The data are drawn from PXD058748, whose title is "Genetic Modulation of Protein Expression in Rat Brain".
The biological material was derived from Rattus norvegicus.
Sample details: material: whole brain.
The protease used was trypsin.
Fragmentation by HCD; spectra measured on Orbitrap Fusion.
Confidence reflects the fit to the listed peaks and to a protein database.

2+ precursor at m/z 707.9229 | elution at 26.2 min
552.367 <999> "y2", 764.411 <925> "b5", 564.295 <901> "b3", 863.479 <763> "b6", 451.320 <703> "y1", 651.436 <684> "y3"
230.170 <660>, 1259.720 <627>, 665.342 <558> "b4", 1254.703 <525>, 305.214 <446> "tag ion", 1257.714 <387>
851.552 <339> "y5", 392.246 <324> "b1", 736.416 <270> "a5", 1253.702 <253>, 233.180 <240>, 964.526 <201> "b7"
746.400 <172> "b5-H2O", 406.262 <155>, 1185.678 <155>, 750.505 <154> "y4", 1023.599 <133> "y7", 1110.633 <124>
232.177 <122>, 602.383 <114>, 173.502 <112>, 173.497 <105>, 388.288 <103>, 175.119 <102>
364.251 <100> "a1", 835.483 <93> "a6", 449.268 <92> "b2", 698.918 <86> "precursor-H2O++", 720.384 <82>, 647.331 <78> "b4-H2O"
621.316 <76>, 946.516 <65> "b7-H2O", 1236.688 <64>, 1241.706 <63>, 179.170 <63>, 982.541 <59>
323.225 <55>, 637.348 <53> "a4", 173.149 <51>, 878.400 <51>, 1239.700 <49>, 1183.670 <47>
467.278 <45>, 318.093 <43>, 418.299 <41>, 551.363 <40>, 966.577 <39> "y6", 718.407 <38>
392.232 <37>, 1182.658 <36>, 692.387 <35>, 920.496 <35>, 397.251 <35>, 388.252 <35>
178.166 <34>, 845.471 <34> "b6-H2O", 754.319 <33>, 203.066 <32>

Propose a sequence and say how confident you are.
(+304.21)-SGDTVVTK(+304.21)
Confidence in the match: 0.99
Lower-ranked matches: none found

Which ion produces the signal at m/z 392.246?
m/z 392.246 is labelled b1, which refers to the first residue (S), charge 1+.

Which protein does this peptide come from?
WD repeat domain 11 (Wdr11, A0A8I6ACB1), residues 944 to 951; it is shared, with other genes numbering 1.